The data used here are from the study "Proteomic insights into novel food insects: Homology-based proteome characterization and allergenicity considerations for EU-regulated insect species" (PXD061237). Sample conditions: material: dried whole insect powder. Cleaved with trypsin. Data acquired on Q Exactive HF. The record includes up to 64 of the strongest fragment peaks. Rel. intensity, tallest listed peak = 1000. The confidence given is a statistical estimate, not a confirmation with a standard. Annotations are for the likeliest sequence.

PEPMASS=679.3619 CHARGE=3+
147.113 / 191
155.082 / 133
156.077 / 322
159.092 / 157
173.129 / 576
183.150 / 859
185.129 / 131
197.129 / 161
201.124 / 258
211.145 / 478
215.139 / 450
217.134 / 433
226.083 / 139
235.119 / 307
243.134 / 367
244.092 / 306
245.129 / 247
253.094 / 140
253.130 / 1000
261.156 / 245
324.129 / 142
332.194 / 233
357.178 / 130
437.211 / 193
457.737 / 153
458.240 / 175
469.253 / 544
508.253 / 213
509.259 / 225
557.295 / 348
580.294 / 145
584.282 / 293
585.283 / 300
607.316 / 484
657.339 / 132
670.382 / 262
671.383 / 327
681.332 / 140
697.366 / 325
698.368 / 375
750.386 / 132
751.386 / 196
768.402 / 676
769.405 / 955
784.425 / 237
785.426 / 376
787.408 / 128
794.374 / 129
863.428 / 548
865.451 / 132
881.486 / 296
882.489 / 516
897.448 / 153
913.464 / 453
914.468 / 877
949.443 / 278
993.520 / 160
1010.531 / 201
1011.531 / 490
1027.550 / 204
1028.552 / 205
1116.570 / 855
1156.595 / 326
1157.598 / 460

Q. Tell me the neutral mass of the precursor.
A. Taking the proton mass 1.00728 off the m/z and then multiplying by 3 gives 2035.064 Da.

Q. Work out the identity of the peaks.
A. [(147.113, "y1+"), (261.156, "y2+"), (324.129, "int. DHA"), (332.194, "y3+"), (357.178, "int. INE"), (469.253, "y4+"), (557.295, "b5+"), (584.282, "y5+"), (670.382, "b6+"), (697.366, "y6+"), (750.386, "y7-H2O+"), (768.402, "y7+"), (784.425, "b7+"), (881.486, "y8+"), (913.464, "b8+"), (1010.531, "y9+")]

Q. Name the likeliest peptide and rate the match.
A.
1. KLEADINELEIALDHANK (confidence 99%)

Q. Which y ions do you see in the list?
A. y1, y2, y3, y4, y5, y6, y7, y8 and y9.

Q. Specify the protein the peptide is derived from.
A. Myosin heavy chain isoform L (Mhc, A0A1B1NJ80, Locusta migratoria), residues 1624 to 1641 (not unique: other genes encoding it, 2).

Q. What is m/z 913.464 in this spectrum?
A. The ion at m/z 913.464 is b8+, corresponding to the first 8 residues (KLEADINE), charge 1+.